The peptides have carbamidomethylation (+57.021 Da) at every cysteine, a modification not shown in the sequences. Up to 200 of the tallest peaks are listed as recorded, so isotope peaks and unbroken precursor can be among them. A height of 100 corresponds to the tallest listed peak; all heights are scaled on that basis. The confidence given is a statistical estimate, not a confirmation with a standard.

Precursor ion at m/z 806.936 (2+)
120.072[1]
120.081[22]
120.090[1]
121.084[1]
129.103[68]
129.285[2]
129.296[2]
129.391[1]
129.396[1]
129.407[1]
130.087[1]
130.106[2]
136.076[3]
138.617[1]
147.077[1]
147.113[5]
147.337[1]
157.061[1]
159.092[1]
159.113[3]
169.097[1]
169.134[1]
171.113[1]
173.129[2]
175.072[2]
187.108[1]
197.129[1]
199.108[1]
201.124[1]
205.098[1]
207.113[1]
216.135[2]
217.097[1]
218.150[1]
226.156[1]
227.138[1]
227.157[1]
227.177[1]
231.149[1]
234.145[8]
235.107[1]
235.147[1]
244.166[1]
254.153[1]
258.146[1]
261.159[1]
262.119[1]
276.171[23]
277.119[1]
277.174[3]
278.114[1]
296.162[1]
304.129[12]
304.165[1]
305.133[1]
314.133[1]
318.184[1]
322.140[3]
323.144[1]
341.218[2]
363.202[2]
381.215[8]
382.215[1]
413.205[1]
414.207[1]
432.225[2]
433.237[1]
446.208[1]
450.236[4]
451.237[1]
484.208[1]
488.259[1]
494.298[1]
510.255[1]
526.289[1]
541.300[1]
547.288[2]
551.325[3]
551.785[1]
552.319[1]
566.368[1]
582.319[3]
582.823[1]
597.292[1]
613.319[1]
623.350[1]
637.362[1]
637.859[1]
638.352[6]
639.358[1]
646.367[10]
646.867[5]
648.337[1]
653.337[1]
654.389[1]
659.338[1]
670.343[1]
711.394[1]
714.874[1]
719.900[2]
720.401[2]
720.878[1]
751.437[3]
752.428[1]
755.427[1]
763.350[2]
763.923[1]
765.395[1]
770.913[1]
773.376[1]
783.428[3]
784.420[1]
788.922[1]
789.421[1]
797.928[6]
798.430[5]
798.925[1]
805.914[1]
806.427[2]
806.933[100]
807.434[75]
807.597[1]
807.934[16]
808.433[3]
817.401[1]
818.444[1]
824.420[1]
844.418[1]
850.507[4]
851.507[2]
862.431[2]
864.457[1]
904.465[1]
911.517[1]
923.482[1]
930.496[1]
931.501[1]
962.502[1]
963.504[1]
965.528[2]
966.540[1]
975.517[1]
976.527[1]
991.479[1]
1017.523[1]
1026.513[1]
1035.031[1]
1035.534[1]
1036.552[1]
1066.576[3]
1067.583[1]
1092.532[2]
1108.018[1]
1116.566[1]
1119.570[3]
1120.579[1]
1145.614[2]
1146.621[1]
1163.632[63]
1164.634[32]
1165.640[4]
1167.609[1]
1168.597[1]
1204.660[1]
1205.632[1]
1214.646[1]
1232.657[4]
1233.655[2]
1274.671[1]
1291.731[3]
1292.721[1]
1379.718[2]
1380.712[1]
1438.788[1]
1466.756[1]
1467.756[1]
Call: SSFKPTDVLSGIFSK
Estimated probability: 99%
Other contenders: none close
Matched intensity: 88%
Cleavages seen: 13 of 14
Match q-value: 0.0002
Taxon: Pristionchus pacificus
Observed mass: 1611.857 Da
Order not shown by the fragments: none
Ions assigned: 120.08 = F immonium | 121.08 = F immonium iso1 | 129.10 = y1-H2O | 130.09 = y1-NH3 | 147.08 = a2 | 147.11 = y1 | 157.06 = b2-H2O | 171.11 = GI internal | 173.13 = LS-CO internal | 175.07 = b2 | 199.11 = PT internal | 201.12 = LS internal | 207.11 = SF-CO internal | 216.14 = y2-H2O | 217.10 = SF-H2O internal | 226.16 = KP internal | 234.15 = y2 | 235.11 = SF internal | 235.15 = y2 iso1 | 258.15 = LSG internal | 261.16 = IF internal | 276.17 = FK internal | 277.17 = FK internal iso1 | 304.13 = b3-H2O | 305.13 = b3-H2O iso1 | 314.13 = PTD internal | 318.18 = GIF internal | 322.14 = b3 | 323.14 = b3 iso1 | 363.20 = y3-H2O | 381.22 = y3 | 382.22 = y3 iso1 | 413.21 = PTDV internal | 414.21 = PTDV internal iso1 | 432.23 = b4-H2O | 450.24 = b4 | 451.24 = b4 iso1 | 488.26 = b9²⁺ | 494.30 = y4 | 526.29 = PTDVL internal | 547.29 = b5 | 551.33 = y5 | 582.32 = y11²⁺ | 582.82 = y11²⁺ iso1 | 613.32 = PTDVLS internal | 637.36 = y12-H2O²⁺ | 637.86 = y12-NH3²⁺ | 638.35 = y6 | 639.36 = y6 iso1 | 646.37 = y12²⁺ | 646.87 = y12²⁺ iso1 | 648.34 = b6 | 711.39 = y13-NH3²⁺ | 719.90 = y13²⁺ | 720.40 = y13²⁺ iso1 | 751.44 = y7 | 797.93 = parent-H2O²⁺ | 798.43 = parent-H2O²⁺ iso1 | 798.93 = parent-H2O²⁺ iso2 | 806.93 = parent²⁺ | 807.43 = parent²⁺ iso1 | 807.93 = parent²⁺ iso2 | 808.43 = parent²⁺ iso3 | 844.42 = b8-H2O | 850.51 = y8 | 851.51 = y8 iso1 | 862.43 = b8 | 965.53 = y9 | 975.52 = b9 | 976.53 = b9 iso1 | 1066.58 = y10 | 1067.58 = y10 iso1 | 1119.57 = b11 | 1120.58 = b11 iso1 | 1145.61 = y11-H2O | 1146.62 = y11-H2O iso1 | 1163.63 = y11 | 1164.63 = y11 iso1 | 1165.64 = y11 iso2 | 1204.66 = a12 | 1214.65 = b12-H2O | 1232.66 = b12 | 1233.66 = b12 iso1 | 1291.73 = y12 | 1379.72 = b13 | 1380.71 = b13 iso1 | 1438.79 = y13 | 1466.76 = b14 | 1467.76 = b14 iso1

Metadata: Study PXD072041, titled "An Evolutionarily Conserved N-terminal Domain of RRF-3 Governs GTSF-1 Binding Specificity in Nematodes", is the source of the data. The study's record names Caenorhabditis briggsae and Pristionchus pacificus. Sample details: material: whole animals (gravid adults); genotype: wild type; treatment: IgG control (rabbit IgG); time: adult; extract: immunoprecipitation. The digestion used trypsin. The mass spectrometer used was Q Exactive Plus, with HCD as the fragmentation method.